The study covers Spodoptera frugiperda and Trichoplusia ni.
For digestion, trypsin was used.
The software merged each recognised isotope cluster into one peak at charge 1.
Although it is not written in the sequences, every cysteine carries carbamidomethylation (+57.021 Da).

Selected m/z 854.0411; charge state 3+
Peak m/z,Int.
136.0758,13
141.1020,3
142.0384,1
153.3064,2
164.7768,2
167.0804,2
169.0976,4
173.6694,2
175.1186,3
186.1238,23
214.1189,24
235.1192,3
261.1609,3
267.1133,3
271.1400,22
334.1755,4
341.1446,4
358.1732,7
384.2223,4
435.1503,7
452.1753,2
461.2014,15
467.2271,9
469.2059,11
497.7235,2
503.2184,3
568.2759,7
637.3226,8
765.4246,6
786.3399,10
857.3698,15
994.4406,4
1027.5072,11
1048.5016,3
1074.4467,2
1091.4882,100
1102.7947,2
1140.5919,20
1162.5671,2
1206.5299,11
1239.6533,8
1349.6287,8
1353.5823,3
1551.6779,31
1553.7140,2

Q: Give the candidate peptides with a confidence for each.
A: NVGLYMDDTPTFDPHAGFDYER (99%)

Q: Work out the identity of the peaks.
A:
  136.0758 immonium Y
  175.1186 y_1
  186.1238 a_2
  214.1189 b_2
  235.1192 int PH
  271.1400 b_3
  334.1755 int GLY
  384.2223 b_4
  461.2014 int PTFD
  467.2271 y_3
  497.7235 y_8++
  786.3399 y_6
  857.3698 y_7
  994.4406 y_8
  1074.4467 y_9-NH3
  1091.4882 y_9
  1206.5299 y_10
  1353.5823 y_11
  1551.6779 y_13